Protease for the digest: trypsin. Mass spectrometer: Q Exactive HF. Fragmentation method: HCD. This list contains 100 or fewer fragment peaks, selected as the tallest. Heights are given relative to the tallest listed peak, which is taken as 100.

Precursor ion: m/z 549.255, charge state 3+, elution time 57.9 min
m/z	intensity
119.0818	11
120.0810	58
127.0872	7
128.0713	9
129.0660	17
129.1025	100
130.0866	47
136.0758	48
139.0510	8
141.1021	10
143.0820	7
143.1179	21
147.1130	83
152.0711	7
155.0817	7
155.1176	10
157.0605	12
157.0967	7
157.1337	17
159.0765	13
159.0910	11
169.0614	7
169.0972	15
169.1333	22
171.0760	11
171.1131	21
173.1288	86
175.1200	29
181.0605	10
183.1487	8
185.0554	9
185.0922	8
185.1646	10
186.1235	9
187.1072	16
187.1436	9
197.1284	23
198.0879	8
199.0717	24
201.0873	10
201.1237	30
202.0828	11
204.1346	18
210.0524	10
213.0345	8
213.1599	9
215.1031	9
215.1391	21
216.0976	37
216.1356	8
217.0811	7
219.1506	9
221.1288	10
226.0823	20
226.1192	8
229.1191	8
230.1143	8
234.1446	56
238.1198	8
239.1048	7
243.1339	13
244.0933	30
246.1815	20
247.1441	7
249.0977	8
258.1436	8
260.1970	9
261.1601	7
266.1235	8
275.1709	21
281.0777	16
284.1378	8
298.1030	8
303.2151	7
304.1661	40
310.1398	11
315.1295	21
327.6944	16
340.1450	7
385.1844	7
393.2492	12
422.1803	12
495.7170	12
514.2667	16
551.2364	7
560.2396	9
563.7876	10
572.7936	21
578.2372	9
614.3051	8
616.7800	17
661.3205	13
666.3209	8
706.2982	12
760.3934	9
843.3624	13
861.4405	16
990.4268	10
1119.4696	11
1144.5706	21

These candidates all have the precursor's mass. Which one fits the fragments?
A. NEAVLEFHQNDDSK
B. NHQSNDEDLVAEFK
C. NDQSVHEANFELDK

A fits best. The number of matched b and y ions is 14 for A, 1 for B and 1 for C.

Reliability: 99%
Peak identities:
| m/z | ion |
|---|---|
| 120.0810 | immonium F |
| 129.1025 | y_1-H2O |
| 130.0866 | y_1-NH3 |
| 147.1130 | y_1 |
| 216.0976 | a_2 |
| 216.1356 | y_2-H2O |
| 226.0823 | b_2-H2O |
| 234.1446 | y_2 |
| 244.0933 | b_2 |
| 298.1030 | b_3-NH3 |
| 315.1295 | b_3 |
| 422.1803 | y_7^2 |
| 495.7170 | y_8^2 |
| 551.2364 | y_9-H2O^2 |
| 560.2396 | y_9^2 |
| 578.2372 | y_5 |
| 616.7800 | y_10^2 |
| 666.3209 | y_11^2 |
| 706.2982 | y_6 |
| 843.3624 | y_7 |
| 990.4268 | y_8 |
| 1119.4696 | y_9 |